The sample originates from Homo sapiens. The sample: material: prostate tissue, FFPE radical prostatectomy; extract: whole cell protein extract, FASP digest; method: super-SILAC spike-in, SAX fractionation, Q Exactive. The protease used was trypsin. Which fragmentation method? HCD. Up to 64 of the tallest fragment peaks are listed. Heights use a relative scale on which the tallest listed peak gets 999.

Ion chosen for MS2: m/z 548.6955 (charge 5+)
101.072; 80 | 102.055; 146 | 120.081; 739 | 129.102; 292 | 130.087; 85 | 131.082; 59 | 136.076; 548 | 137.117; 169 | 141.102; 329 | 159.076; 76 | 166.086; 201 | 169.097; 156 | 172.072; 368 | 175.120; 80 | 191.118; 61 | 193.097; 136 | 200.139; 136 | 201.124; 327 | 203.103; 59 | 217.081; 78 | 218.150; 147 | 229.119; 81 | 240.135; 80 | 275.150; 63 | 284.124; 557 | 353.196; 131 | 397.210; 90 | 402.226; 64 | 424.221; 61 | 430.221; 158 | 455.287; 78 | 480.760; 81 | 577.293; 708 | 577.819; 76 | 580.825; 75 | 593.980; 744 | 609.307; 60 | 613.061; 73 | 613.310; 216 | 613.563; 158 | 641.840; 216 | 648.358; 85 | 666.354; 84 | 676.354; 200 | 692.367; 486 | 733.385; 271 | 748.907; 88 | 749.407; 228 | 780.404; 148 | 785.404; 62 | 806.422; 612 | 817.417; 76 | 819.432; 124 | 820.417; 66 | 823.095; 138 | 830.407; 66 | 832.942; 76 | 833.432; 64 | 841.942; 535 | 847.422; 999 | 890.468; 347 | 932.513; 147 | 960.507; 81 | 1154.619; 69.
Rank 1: C(cam)RLFVGNLPADITEDEFKRLFAK [99%]
Theoretical neutral mass: 2738.4214 Da | Error: +7.2 ppm | Share of listed intensity explained: 76% | Protein's organism: Homo sapiens | Observed mass: 2738.441 Da | Residues the ladder does not order: C1-R2, E14-E16, F17-F21, A22-K23
Assigned peaks: Imm-E at 102.055; Imm-F at 120.081; y1-18 at 129.102; y1-17 at 130.087; int PA-28 at 141.102; b2^2 at 159.076; int PA at 169.097; int GN at 172.072; y2-18 at 200.139; y2-17 at 201.124; y2 at 218.150; int DI at 229.119; int PAD at 284.124; int LPAD at 397.210; a3 at 402.226; b7^2 at 424.221; b3 at 430.221; y7^2 at 455.287; b8^2 at 480.760; b4 at 577.293; y15^3 at 593.980; b11-18^2 at 613.310; y10^2 at 641.840; b5 at 676.354; y11^2 at 692.367; b6 at 733.385; y12^2 at 748.907; y13^2 at 806.422; a7 at 819.432; b7-17 at 830.407; y14-18^2 at 832.942; y14-17^2 at 833.432; y14^2 at 841.942; b7 at 847.422; y15^2 at 890.468; a8 at 932.513; b8 at 960.507